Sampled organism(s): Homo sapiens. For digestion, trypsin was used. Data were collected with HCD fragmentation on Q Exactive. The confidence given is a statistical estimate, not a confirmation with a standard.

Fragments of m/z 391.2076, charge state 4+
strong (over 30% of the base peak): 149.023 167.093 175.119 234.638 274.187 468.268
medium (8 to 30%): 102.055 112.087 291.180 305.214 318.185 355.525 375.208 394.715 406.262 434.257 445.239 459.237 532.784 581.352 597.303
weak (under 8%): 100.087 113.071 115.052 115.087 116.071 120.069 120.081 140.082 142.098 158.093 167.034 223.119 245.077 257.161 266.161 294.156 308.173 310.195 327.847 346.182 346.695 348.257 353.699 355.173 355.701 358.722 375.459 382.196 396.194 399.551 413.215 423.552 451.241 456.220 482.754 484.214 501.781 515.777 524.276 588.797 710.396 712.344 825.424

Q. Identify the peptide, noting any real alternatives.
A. (tmtpro)-EM(ox)RDELH(cam)VR
Confidence: fairly confident

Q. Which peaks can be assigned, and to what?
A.
y1 175.12
y2 274.19
y3 468.27
y3(2+) 234.64
y4 581.35
y4(2+) 291.18
y5 710.40
y5(2+) 355.70
y6 825.42
y6(2+) 413.22
y7(3+) 327.85
b1 434.26
y1-17 158.09
y2-17 257.16
y3-17 451.24
y5-18(2+) 346.70
y7-17(2+) 482.75
a1 406.26
prec-64(4+) 375.21
imm E 102.06
imm R-17 112.09
tag ion 305.21
prec-64(4+) isotope 375.46

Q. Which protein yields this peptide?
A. E3 UFM1-protein ligase 1 (UFL1, O94874), residues 65 to 73.

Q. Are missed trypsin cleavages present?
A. Missed cleavages: 1; C-terminal to R3.

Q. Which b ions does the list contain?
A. b1.